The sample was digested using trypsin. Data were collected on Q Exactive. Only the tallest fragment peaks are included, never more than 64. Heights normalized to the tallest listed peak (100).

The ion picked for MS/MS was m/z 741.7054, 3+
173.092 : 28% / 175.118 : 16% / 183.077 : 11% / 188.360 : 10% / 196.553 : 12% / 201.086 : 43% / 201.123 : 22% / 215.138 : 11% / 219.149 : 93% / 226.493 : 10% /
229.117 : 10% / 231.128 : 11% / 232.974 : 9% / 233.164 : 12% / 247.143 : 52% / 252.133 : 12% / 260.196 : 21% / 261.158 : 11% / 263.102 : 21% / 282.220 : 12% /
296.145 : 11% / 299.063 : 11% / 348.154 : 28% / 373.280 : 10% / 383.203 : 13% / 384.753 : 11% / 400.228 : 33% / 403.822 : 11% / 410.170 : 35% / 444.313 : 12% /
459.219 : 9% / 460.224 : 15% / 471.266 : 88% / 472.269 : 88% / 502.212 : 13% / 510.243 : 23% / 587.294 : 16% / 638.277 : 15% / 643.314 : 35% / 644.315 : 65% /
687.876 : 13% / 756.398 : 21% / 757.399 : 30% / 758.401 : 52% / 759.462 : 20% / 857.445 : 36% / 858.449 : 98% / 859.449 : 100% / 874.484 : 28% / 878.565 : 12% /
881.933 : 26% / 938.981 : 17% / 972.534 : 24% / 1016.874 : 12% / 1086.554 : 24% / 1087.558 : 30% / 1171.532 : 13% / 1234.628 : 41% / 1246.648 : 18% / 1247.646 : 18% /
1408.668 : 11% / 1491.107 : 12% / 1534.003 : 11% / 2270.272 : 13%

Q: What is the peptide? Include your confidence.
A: EAFLASDDKGDSLDSVEALIK
Estimated confidence: 0.99

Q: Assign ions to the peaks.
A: 260.196 y2, 373.280 y3, 444.313 y4, 759.462 y7, 874.484 y8, 1246.648 y12, 687.876 y13^2, 881.933 y17^2, 201.086 b2, 348.154 b3, 183.077 b2-H2O, 173.092 a2, 1247.646 y12 M+1